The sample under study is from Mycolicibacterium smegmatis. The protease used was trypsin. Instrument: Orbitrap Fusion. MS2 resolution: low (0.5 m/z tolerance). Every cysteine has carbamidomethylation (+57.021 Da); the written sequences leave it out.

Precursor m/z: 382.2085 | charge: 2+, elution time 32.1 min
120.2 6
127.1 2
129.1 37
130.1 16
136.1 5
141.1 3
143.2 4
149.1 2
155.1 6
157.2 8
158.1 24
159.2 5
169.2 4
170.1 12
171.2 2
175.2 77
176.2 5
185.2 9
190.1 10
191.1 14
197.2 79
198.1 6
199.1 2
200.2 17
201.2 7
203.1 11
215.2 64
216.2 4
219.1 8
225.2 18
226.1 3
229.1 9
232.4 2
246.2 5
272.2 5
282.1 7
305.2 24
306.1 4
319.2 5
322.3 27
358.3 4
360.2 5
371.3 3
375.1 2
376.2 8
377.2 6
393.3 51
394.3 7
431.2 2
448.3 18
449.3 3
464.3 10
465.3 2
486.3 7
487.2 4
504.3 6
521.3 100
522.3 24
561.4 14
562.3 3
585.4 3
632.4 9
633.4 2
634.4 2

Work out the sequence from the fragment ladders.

Charge 2+ and m/z 382.2085 put the neutral mass of the precursor at 762.402 Da.

Reading from the C-terminal end, the y series starts at water plus a proton (19.018):
y1 175.2: +156.2 = R
y2 322.3: +147.1 = F
y3 393.3: +71.0 = A
y4 464.3: +71.0 = A
y5 521.3: +57.0 = G
y6 634.4: +113.1 = L/I
Step from the final y ion to the whole peptide (MH+): 129.0 = E

For the matched peptide, EIGAAFR, the calculated mass is 762.402 Da. The masses do not tell L from I, so that choice is not read from the ladders.

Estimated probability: 99%
Interpreted peaks:
175.2,y1
322.3,y2
393.3,y3
464.3,y4
521.3,y5
634.4,y6
371.3,b4
157.2,y1-H2O
158.1,y1-NH3
305.2,y2-NH3
376.2,y3-NH3
504.3,y5-NH3
225.2,b2-H2O
282.1,b3-H2O
215.2,a2
272.2,a3
561.4,a6
120.2,immonium F
394.3,y3 isotope
465.3,y4 isotope
522.3,y5 isotope